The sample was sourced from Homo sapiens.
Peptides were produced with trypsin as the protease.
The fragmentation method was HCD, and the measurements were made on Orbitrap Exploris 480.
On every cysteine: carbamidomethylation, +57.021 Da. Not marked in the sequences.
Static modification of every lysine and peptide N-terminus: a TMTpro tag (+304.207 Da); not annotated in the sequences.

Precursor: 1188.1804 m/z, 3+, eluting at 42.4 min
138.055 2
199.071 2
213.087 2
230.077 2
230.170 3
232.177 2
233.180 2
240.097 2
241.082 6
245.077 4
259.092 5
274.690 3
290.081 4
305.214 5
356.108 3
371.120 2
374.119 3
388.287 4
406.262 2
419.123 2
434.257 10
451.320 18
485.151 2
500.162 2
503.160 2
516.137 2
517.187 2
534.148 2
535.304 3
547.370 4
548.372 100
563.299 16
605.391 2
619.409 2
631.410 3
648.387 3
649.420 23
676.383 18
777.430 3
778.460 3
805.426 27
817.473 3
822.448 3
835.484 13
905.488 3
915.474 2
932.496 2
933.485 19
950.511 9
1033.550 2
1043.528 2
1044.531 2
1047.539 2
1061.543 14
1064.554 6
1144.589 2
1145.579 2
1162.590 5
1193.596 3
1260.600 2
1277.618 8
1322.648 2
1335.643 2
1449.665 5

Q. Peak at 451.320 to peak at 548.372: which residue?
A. The distance between the peaks is 97.052, which fits the residue mass of proline (P), 97.053.

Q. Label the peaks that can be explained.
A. 451.320 y1 +K, 548.372 y2 +P, 274.690 y2^2, 649.420 y3 +T, 778.460 y4 +E, 835.484 y5 +G, 950.511 y6 +D, 1064.554 y7 +N, 1193.596 y8 +E, 1322.648 y9 +E, 434.257 b1 +E, 563.299 b2 +E, 676.383 b3 +L, 805.426 b4 +E, 933.485 b5 +Q, 1061.543 b6 +Q, 1162.590 b7 +T, 1277.618 b8 +D, 1449.665 b10 +GD, 631.410 y3-H2O, 817.473 y5-H2O, 932.496 y6-H2O, 915.474 b5-H2O, 1043.528 b6-H2O, 1144.589 b7-H2O, 1260.600 b8-NH3, 406.262 a1, 535.304 a2, 648.387 a3, 777.430 a4, 905.488 a5, 1033.550 a6, 230.077 int. ND, 241.082 int. EE-H2O, 245.077 int. ED, 259.092 int. EE, 290.081 int. CE, 356.108 int. EED-H2O, 374.119 int. EED, 419.123 int. CEE, 503.160 int. EEDE, 534.148 int. DCEE, 305.214 whole tag, 1044.531 b6-H2O iso1

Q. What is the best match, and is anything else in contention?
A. {"EELEQQTDGDCEEDEEEENDGETPK": "99%"}

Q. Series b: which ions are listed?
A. b1, b2, b3, b4, b5, b6, b7, b8 and b10.

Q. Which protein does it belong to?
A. Translocation protein SEC62 (SEC62, Q99442), residues 369 to 393.

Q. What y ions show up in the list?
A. y1, y2, y3, y4, y5, y6, y7, y8 and y9.